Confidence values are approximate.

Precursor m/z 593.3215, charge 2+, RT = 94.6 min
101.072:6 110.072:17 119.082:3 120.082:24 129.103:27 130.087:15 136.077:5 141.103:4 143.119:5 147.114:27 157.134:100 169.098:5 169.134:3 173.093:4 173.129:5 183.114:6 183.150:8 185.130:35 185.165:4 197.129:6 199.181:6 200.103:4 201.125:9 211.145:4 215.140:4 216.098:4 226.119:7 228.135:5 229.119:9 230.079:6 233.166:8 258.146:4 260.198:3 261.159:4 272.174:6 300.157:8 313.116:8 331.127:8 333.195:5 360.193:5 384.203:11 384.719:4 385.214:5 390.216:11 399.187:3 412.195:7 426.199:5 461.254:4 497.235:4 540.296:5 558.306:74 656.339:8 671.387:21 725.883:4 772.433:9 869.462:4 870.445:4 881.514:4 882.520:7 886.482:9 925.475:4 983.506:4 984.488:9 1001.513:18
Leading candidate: ALDNTLPAGWK
Assignment confidence: confident, 99%
Mods: none | Backbone bonds with an ion: 9 of 10 | Species: Homo sapiens | Observed mass: 1184.628 Da | Residues the ladder does not order: A1-L2
Peak labels: a2 = 157.134; y5 = 558.306; b2 = 185.130; y1-H2O = 129.103; y1 = 147.114; y6 = 671.387; y9 = 1001.513; y1-NH3 = 130.087; y3 = 390.216; y9-NH3 = 984.488; y7 = 772.433; y8 = 886.482; internal LD = 229.119; internal LD-CO = 201.125; internal DNT = 331.127; b3 = 300.157; internal LP-CO = 183.150; internal DNT-H2O = 313.116; internal PAG = 226.119; internal DN = 230.079; internal TL-H2O = 197.129; y2 = 333.195; internal PA = 169.098; internal LP = 211.145; y4 = 461.254; internal NT = 216.098; internal TL = 215.140; y9-H2O = 983.506; b5-H2O = 497.235; y8-NH3 = 869.462; internal PA-CO = 141.103

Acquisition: The sample is from Homo sapiens. These are HCD spectra.